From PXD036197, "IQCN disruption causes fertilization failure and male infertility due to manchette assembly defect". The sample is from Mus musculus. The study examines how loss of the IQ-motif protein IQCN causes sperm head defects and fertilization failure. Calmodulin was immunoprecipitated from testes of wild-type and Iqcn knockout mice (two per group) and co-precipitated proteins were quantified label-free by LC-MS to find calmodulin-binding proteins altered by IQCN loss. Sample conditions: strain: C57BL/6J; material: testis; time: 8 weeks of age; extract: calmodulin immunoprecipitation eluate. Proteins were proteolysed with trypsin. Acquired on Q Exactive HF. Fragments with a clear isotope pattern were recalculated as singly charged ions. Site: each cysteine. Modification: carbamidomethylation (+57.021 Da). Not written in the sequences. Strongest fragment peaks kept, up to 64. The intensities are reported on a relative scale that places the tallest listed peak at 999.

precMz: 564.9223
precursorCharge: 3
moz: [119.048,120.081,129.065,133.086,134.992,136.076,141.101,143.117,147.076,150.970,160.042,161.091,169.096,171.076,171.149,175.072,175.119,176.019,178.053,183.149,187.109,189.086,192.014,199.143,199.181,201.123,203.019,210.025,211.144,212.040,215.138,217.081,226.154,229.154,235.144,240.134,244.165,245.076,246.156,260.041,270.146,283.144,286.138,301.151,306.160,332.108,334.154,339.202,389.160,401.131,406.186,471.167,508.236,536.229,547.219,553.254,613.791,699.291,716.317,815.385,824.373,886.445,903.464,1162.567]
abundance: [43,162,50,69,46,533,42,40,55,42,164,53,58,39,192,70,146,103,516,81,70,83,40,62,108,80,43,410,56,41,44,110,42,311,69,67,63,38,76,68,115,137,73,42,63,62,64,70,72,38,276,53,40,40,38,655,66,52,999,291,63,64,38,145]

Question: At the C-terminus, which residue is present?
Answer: Arginine, R.

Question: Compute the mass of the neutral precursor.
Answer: 1691.745 Da, calculated as (m/z − 1.00728) × 3.

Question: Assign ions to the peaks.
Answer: 716.317 -> y5+, 553.254 -> y4+, 136.076 -> imm(Y), 815.385 -> y6+, 406.186 -> y3+, 120.081 -> imm(F), 175.119 -> y1+, 270.146 -> b3-H2O+, 217.081 -> int. SE, 189.086 -> int. TS, 201.123 -> int. SL, 246.156 -> y2+, 389.160 -> y3-NH3+, 175.072 -> b2+, 332.108 -> int. SED, 147.076 -> a2+, 161.091 -> int. TS-CO, 471.167 -> int. YFC, 699.291 -> y5-NH3+, 215.138 -> int. LT, 536.229 -> y4-NH3+, 171.076 -> int. TS-H2O, 245.076 -> int. ED

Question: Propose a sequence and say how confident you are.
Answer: SSLTSEDSAVYFCAR (confident, 99%)

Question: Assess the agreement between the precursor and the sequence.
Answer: The deviation from the calculated m/z of 564.9226 is -0.6 ppm.

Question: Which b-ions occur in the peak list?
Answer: b2.